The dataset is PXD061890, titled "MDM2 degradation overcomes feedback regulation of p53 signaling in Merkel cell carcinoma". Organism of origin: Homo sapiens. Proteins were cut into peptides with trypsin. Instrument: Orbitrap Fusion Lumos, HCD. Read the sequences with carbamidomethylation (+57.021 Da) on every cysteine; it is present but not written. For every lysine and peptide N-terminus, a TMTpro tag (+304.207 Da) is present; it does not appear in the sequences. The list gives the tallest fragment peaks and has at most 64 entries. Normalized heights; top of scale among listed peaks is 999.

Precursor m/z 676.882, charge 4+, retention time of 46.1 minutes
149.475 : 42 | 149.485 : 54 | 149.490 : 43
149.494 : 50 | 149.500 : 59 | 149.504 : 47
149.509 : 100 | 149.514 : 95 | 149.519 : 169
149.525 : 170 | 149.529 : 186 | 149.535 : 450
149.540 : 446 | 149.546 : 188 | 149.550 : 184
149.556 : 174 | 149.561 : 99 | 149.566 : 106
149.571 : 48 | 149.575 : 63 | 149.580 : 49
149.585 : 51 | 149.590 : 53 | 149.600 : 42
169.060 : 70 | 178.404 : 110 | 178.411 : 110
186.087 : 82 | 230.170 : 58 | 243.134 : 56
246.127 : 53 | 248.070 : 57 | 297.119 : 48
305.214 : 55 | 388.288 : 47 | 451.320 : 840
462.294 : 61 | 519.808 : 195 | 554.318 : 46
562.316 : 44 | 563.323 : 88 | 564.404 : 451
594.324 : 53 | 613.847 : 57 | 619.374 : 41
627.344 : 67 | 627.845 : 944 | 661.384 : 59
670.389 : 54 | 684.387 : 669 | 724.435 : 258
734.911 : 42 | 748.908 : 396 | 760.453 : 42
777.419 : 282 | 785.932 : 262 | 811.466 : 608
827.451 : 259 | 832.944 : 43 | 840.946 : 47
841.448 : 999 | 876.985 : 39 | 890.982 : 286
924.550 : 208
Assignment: AKDDSELEGQVISCLK 99%
Chemical formula: C98[13C]21H201N23[15N]6O38S | Intensity explained: 59% | Order not fixed by the main ion series: A1-D3
Annotation: 451.320 y1 +K, 564.404 y2 +L, 724.435 y3 +C, 811.466 y4 +S, 924.550 y5 +I, 462.294 b3 2+ +AKD, 519.808 b4 2+ +D, 563.323 b5 2+ +S, 627.845 b6 2+ +E, 684.387 b7 2+ +L, 748.908 b8 2+ +E, 777.419 b9 2+ +G, 841.448 b10 2+ +Q, 890.982 b11 2+ +V, 554.318 b5-H2O 2+, 186.087 internal GQ, 243.134 internal EL, 248.070 internal SC, 305.214 cleaved tag